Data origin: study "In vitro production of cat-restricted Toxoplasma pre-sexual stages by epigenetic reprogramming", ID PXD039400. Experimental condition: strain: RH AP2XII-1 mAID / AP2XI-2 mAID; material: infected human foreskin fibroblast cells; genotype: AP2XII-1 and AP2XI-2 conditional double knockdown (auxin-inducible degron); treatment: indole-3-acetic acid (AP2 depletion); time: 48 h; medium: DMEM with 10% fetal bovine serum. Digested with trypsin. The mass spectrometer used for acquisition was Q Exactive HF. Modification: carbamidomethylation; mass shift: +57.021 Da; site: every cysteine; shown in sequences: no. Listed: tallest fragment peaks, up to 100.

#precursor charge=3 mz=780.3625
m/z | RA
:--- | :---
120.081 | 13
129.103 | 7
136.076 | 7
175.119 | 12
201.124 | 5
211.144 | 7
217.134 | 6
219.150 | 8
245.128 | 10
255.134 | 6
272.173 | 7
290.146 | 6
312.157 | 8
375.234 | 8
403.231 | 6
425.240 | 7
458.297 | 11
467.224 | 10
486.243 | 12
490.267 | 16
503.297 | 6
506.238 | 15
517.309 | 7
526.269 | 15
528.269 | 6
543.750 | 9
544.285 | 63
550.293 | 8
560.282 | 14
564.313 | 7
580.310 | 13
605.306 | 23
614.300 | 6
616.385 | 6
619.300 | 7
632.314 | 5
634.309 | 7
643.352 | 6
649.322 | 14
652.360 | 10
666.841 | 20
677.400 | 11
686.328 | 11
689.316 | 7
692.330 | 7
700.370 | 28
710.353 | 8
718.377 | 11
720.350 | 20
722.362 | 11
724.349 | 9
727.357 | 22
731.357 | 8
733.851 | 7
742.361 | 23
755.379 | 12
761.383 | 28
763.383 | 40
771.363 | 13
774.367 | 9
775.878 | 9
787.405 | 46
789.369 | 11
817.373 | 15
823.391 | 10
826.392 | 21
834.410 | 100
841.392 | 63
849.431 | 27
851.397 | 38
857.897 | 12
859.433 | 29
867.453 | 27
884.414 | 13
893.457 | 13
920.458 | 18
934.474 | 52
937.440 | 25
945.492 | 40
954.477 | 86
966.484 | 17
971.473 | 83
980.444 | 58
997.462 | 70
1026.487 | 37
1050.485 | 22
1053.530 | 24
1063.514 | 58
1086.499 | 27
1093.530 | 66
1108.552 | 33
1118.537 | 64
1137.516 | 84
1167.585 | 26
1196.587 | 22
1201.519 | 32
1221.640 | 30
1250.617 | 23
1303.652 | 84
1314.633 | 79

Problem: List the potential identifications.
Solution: VFSFSGPGVM(ox)LGM(ox)YNTEDSIR
ID confidence: firm
Close rivals: none

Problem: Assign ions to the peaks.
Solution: {"120.081": "F immonium", "136.076": "Y immonium", "175.119": "y(1)", "219.150": "a(2)", "375.234": "y(3)", "490.267": "y(4)", "619.300": "y(5)", "720.350": "y(6)", "722.362": "b(7)", "774.367": "p-H2O³⁺", "817.373": "y(7)-NH3", "834.410": "y(7)", "857.897": "y(15)²⁺", "980.444": "y(8)-NH3", "997.462": "y(8)", "1137.516": "y(10)-CH4SO", "1201.519": "y(10)"}
Looks chimeric with: TDHLISISPSNLEFSGVPGASGR, 3+, precursor 781.07. Ions: b(4) 467.224, y(6) 544.285, b(5) 580.310, y(7) 643.352, y(9) 787.405, y(10) 934.474, y(11) 1063.514